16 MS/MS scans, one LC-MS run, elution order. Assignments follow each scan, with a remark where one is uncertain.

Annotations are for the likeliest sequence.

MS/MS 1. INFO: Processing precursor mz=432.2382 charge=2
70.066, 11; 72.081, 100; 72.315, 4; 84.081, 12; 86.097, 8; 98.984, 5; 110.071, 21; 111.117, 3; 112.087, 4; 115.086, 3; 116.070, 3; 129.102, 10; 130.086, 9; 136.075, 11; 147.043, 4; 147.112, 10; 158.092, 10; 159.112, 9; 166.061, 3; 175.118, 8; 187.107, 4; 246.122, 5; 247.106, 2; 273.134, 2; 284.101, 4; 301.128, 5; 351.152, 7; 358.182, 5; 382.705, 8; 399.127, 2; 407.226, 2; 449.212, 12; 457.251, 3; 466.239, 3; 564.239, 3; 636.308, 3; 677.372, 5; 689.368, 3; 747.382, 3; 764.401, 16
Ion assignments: 70.066 (P immonium), 72.081 (V immonium), 84.081 (K-NH3 immonium), 112.087 (R-NH3 immonium), 129.102 (y1-H2O), 130.086 (y1-NH3), 136.075 (Y immonium), 147.112 (y1), 159.112 (a2), 187.107 (b2), 358.182 (int(SNR)), 382.705 (y6^2), 407.226 (y3), 457.251 (b4), 677.372 (y5), 747.382 (y6-NH3), 764.401 (y6)
Possible identities:
#1 VSNRPYK 0.90
Precursor neutral mass: 862.462 Da

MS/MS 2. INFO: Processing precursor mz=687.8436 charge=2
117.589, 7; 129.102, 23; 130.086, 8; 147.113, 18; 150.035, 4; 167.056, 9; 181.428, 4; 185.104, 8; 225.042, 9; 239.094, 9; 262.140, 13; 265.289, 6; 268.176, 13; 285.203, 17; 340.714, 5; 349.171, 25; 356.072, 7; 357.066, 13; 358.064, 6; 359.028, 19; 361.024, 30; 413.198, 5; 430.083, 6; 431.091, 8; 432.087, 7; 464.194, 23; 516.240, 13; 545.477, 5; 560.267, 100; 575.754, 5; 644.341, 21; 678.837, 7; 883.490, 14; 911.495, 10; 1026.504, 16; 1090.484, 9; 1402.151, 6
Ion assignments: 129.102 (y1-H2O), 130.086 (y1-NH3), 147.113 (y1), 262.140 (y2), 268.176 (b2-NH3), 285.203 (b2), 349.171 (y3), 464.194 (y4), 678.837 (precursor-H2O^2), 911.495 (b8), 1026.504 (b9), 1090.484 (y10)
Possible identities:
#1 KRPPMAMVN(deam)SDK 0.90
Precursor neutral mass: 1373.673 Da

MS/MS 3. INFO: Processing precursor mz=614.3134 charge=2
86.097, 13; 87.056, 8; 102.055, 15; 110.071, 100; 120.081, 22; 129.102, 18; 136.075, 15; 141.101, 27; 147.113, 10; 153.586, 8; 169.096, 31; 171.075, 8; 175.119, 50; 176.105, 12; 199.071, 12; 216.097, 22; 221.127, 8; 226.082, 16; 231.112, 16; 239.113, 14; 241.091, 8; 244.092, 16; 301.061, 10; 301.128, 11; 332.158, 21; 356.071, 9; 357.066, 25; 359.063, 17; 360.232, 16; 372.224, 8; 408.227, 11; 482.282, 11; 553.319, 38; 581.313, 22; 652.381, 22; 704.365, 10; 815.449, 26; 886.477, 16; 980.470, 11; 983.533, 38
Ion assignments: 87.056 (a1), 102.055 (E immonium), 110.071 (H immonium), 136.075 (Y immonium), 141.101 (int(PA-CO)), 169.096 (int(PA)), 175.119 (y1), 216.097 (a2), 226.082 (b2-H2O), 244.092 (b2), 332.158 (int(PAY)), 408.227 (y7^2), 482.282 (y4), 553.319 (y5), 652.381 (y6), 815.449 (y7), 886.477 (y8), 983.533 (y9)
Possible identities:
#1 NEPAYVAHVAR at M+1 0.99
Precursor neutral mass: 1226.612 Da (M+1 peak)

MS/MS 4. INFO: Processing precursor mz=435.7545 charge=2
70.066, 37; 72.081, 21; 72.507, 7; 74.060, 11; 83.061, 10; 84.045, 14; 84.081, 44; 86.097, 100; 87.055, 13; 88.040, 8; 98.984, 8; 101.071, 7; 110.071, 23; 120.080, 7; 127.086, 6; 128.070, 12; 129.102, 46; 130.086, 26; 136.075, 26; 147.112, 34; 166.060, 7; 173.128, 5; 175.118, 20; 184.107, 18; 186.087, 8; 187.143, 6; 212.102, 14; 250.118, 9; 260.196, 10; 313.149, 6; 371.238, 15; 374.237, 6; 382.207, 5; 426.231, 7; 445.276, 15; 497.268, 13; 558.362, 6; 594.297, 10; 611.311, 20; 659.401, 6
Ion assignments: 74.060 (T immonium), 84.045 (Q-NH3 immonium), 84.081 (K-NH3 immonium), 86.097 (L/I immonium), 87.055 (N immonium), 101.071 (a1), 129.102 (y1-H2O), 130.086 (y1-NH3), 147.112 (y1), 184.107 (a2), 186.087 (int(AN)), 212.102 (b2), 260.196 (y2), 313.149 (b3), 374.237 (y3), 426.231 (b4), 445.276 (y4), 497.268 (b5), 558.362 (y5), 611.311 (b6), 659.401 (y6)
Possible identities:
#1 QT(-h2o)TLANLK 0.85
Precursor neutral mass: 869.494 Da

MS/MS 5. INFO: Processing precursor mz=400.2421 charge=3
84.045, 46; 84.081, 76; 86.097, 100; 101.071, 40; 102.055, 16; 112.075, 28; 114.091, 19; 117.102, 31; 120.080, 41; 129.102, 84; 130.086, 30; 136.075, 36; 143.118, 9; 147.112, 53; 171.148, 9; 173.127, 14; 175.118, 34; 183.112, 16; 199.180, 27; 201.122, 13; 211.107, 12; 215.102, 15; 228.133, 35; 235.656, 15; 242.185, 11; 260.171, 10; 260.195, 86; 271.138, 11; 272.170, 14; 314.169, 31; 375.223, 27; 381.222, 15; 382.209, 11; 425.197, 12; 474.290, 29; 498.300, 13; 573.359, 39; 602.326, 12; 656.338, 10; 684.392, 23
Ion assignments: 84.045 (Q-NH3 immonium), 84.081 (K-NH3 immonium), 86.097 (L/I immonium), 101.071 (Q immonium), 129.102 (a1), 130.086 (y1-NH3), 136.075 (b2^2), 147.112 (y1), 215.102 (int(VD)), 228.133 (int(VQ)), 242.185 (y2-H2O), 260.195 (y2), 271.138 (b2), 314.169 (int(VVD)), 375.223 (y3), 381.222 (b3-H2O), 382.209 (b3-NH3), 474.290 (y4), 498.300 (b4), 573.359 (y5), 684.392 (y6-NH3)
Possible identities:
#1 (fo)-KNKVQVVDLK 0.50
#2 K(fo)NKVQVVDLK 0.35
The doubt is over which residue is modified.
Precursor neutral mass: 1197.704 Da

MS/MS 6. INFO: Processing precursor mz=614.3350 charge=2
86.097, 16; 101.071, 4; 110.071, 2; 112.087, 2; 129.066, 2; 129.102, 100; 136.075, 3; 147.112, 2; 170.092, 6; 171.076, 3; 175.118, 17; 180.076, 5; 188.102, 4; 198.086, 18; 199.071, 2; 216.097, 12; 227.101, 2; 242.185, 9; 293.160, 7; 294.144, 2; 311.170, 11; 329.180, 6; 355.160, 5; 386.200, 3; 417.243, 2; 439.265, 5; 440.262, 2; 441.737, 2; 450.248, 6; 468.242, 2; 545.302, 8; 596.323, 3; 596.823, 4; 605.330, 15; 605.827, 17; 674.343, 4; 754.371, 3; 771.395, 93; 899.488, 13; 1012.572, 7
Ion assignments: 86.097 (L/I immonium), 101.071 (a1), 112.087 (R-NH3 immonium), 175.118 (y1), 188.102 (a2), 198.086 (b2-H2O), 199.071 (b2-NH3), 216.097 (b2), 227.101 (int(PE)), 242.185 (int(LK)), 311.170 (b3-H2O), 329.180 (b3), 355.160 (int(PEQ)), 386.200 (y6^2), 417.243 (y3), 439.265 (b4-H2O), 441.737 (y7-NH3^2), 450.248 (y7^2), 468.242 (int(PEQI)), 545.302 (y4), 605.330 (precursor-H2O^2), 605.827 (precursor-NH3^2), 674.343 (y5), 754.371 (y6-NH3), 771.395 (y6), 899.488 (y7), 1012.572 (y8)
Possible identities:
#1 QSLKPEQIER 0.99
Precursor neutral mass: 1226.655 Da

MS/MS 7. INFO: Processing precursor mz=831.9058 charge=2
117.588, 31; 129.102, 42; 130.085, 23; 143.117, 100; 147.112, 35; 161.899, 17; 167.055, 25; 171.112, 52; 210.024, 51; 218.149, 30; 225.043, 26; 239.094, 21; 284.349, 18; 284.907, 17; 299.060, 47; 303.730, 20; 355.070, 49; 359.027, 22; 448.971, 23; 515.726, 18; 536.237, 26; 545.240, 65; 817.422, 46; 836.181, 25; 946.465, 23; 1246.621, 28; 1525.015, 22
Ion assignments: 129.102 (y1-H2O), 130.085 (y1-NH3), 143.117 (a2), 147.112 (y1), 171.112 (b2), 218.149 (y2), 817.422 (y7), 946.465 (y8), 1246.621 (y11)
Possible identities:
#1 AVSSASNVEHVESFAK at M+1 0.90
Precursor neutral mass: 1661.797 Da (M+1 peak)

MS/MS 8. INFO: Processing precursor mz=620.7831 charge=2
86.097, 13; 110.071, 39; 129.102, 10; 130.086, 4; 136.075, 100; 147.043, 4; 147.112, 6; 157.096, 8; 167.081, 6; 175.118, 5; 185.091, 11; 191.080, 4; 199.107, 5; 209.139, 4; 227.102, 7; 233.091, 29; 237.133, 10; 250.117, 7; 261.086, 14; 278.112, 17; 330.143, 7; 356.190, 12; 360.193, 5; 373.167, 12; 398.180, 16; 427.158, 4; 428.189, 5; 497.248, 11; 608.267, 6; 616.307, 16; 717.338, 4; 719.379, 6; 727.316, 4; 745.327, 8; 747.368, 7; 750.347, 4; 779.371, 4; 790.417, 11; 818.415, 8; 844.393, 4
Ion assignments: 110.071 (H immonium), 136.075 (Y immonium), 157.096 (int(PS-CO)), 167.081 (int(PS-H2O)), 185.091 (int(PS)), 209.139 (int(HV-CO)), 237.133 (int(HV)), 250.117 (a2), 261.086 (b2-NH3), 278.112 (b2), 356.190 (y3), 398.180 (int(PYH)), 497.248 (int(PYHV)), 616.307 (y5), 745.327 (int(PSYPYH)), 779.371 (y6)
Possible identities:
#1 YNPSYPYHVT 0.70
Precursor neutral mass: 1239.552 Da

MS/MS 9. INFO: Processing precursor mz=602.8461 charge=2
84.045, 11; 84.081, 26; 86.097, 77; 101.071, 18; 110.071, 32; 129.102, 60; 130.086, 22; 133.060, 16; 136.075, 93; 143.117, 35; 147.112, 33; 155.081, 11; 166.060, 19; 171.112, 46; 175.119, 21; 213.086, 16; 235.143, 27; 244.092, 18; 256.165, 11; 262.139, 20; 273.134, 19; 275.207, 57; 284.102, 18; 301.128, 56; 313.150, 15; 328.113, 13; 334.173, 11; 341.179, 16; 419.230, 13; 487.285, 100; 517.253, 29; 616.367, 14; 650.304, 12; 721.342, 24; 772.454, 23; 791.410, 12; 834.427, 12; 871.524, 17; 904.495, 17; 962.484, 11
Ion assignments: 84.045 (E-H2O immonium), 84.081 (K-NH3 immonium), 86.097 (L/I immonium), 101.071 (Q immonium), 129.102 (y1-H2O), 130.086 (y1-NH3), 136.075 (Y immonium), 143.117 (a2), 147.112 (y1), 171.112 (b2), 334.173 (b3), 419.230 (int(YVK(fo))), 616.367 (y5), 772.454 (y6), 871.524 (y7)
Possible identities:
#1 VAYVK(fo)VQEIK 0.90
Precursor neutral mass: 1203.678 Da

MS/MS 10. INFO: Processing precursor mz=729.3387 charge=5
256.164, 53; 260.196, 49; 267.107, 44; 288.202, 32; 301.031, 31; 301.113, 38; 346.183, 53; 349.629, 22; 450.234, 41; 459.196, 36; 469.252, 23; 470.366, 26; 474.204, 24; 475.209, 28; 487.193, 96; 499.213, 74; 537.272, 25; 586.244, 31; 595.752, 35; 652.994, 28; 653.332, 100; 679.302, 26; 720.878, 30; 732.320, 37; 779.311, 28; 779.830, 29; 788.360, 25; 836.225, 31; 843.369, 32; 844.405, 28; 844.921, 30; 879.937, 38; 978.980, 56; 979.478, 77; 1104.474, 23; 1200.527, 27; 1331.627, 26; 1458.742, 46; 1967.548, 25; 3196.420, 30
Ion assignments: 260.196 (y2), 267.107 (b2), 301.113 (int(N(deam)GQ)), 459.196 (a4), 487.193 (b4), 499.213 (int(PTAND)), 586.244 (b11-NH3^2), 652.994 (y19^3), 653.332 (y19^3 13C), 720.878 (y14-H2O^2), 843.369 (b7), 844.405 (y16^2), 879.937 (y17^2), 978.980 (y19^2), 979.478 (y19^2 13C), 1458.742 (y14)
Possible identities:
#1 HEGYPMKNSGSPVN(deam)GQPTANDPGQSDARGESTLLK at M+2 0.50
#2 HEGYPMKN(deam)SGSPVNGQPTANDPGQSDARGESTLLK at M+2 0.05
Precursor neutral mass: 3641.657 Da (M+2 peak)

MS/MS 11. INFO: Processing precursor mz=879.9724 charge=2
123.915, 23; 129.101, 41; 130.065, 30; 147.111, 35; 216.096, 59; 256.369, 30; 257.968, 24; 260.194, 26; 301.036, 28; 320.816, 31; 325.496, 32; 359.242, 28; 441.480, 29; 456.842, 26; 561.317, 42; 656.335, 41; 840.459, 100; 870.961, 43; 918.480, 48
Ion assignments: 129.101 (y1-H2O), 147.111 (y1), 260.194 (y2), 561.317 (y5), 656.335 (b6), 840.459 (b8), 870.961 (precursor-NH3^2), 918.480 (y8)
Possible identities:
#1 DRAALEAIKNDTEALK at M+1 0.90
Precursor neutral mass: 1757.930 Da (M+1 peak)

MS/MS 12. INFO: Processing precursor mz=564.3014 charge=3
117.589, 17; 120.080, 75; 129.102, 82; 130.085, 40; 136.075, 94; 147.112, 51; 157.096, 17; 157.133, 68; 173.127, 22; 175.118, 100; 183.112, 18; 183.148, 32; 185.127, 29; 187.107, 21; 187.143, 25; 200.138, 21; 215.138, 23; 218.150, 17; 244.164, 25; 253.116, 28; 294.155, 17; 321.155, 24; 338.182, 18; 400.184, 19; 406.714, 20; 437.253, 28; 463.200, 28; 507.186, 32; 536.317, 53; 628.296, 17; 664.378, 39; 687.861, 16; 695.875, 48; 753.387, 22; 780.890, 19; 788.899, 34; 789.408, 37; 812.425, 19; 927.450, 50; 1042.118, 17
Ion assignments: 136.075 (Y immonium), 157.133 (a2), 175.118 (y1), 185.127 (b2), 321.155 (y2-NH3), 338.182 (y2), 406.714 (b7^2), 437.253 (y3), 536.317 (y4), 664.378 (y5), 695.875 (y11^2), 753.387 (y12^2), 788.899 (y13^2), 789.408 (y13^2 13C), 812.425 (b7), 927.450 (b8)
Possible identities:
#1 LADNRLEDVQVVYR at M+1 0.99
Precursor neutral mass: 1689.882 Da (M+1 peak)

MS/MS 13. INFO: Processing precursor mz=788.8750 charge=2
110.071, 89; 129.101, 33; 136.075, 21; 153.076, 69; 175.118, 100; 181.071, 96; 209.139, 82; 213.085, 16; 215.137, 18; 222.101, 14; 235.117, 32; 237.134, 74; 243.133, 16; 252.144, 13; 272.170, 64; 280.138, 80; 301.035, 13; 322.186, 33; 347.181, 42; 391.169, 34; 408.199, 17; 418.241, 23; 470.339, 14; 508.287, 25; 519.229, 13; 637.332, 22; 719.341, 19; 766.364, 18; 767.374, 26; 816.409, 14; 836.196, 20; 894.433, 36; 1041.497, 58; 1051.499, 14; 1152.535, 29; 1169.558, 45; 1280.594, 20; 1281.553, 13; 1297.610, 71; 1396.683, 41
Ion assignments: 110.071 (H immonium), 136.075 (Y immonium), 153.076 (a1), 175.118 (y1), 181.071 (b1), 252.144 (a2), 280.138 (b2), 391.169 (b3-NH3), 408.199 (b3), 508.287 (y4), 519.229 (b4-NH3), 637.332 (y5), 766.364 (y6), 894.433 (y7), 1041.497 (y8), 1152.535 (y9-NH3), 1169.558 (y9), 1280.594 (y10-NH3), 1297.610 (y10), 1396.683 (y11)
Possible identities:
#1 (carb)-HVQQFQEEGYLR 0.90
Precursor neutral mass: 1575.735 Da

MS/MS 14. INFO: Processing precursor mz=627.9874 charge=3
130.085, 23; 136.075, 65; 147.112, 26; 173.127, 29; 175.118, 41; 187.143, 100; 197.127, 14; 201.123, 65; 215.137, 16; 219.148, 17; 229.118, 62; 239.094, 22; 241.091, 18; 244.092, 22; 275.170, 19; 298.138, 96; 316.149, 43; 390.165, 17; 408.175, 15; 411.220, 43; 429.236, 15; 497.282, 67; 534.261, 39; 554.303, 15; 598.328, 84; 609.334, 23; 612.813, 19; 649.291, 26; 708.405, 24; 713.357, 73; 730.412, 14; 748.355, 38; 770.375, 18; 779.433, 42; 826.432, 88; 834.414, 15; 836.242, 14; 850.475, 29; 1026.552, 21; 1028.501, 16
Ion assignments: 130.085 (y1-NH3), 147.112 (y1), 187.143 (a2), 197.127 (b2-H2O), 201.123 (y2-NH3), 215.137 (b2), 275.170 (y3), 612.813 (y11^2), 730.412 (y7), 770.375 (y14^2), 834.414 (y15^2), 1028.501 (y9)
Possible identities:
#1 TLKEGEPVEFDIVQGAK with a sodium ion in place of a proton (+21.982 Da) (unlocalised) 0.40
Precursor neutral mass: 1880.940 Da

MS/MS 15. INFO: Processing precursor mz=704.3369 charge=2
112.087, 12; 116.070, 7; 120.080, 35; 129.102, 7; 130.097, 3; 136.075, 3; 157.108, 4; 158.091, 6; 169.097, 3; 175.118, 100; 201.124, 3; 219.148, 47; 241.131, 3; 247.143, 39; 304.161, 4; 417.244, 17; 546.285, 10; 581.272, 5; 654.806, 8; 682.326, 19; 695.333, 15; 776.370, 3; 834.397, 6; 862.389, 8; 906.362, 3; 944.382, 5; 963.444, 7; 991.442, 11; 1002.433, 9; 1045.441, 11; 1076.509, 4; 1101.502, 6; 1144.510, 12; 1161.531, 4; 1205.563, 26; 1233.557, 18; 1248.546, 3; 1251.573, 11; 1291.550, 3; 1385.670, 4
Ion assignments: 112.087 (R-NH3 immonium), 120.080 (F immonium), 136.075 (Y immonium), 157.108 (y1-H2O), 158.091 (y1-NH3), 175.118 (y1), 201.124 (int(VT)), 219.148 (a2), 247.143 (b2), 304.161 (y2), 417.244 (y3), 546.285 (y4), 581.272 (y9^2), 654.806 (y10^2), 695.333 (precursor-H2O^2), 834.397 (a7), 862.389 (b7), 944.382 (y7-NH3), 963.444 (a8), 991.442 (b8), 1045.441 (y8-NH3), 1144.510 (y9-NH3), 1161.531 (y9), 1205.563 (a10), 1233.557 (b10)
Possible identities:
#1 VFVTYTEELER with a sodium ion in place of a proton (+21.982 Da); the site is not settled 0.90
Precursor neutral mass: 1406.659 Da

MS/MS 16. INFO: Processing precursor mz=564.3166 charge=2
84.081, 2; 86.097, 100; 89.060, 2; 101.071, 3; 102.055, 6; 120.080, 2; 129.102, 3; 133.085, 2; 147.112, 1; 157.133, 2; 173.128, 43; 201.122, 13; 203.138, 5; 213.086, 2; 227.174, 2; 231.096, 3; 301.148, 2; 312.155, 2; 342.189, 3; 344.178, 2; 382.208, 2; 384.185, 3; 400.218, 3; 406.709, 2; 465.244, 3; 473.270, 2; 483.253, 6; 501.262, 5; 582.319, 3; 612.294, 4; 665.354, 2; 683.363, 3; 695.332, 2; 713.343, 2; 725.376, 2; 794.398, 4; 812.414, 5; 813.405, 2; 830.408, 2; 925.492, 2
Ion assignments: 86.097 (L/I immonium), 102.055 (E immonium), 173.128 (a2), 201.122 (b2), 203.138 (y2), 213.086 (int(TE-H2O)), 227.174 (int(IL)), 231.096 (int(TE)), 344.178 (int(TEI)), 384.185 (b5), 465.244 (b6-H2O), 483.253 (b6), 582.319 (b7), 665.354 (b8-H2O), 683.363 (b8), 794.398 (b9-H2O), 812.414 (b9), 925.492 (b10)
Possible identities:
#1 TVGS(-h2o)GVVTEILA 0.45
#2 TVGSGVVT(-h2o)EILA 0.35
The doubt is over which residue is modified.
Precursor neutral mass: 1126.619 Da

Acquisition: The sample under study is from Nitrospira moscoviensis. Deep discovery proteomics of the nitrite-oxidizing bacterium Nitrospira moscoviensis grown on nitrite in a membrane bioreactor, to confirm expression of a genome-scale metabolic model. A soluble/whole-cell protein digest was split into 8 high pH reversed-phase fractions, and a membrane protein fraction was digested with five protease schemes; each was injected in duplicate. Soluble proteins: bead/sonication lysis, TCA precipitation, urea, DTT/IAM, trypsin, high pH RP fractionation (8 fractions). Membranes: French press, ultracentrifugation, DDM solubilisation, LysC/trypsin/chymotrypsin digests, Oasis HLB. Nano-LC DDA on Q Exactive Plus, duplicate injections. Proteins were cut into peptides with trypsin.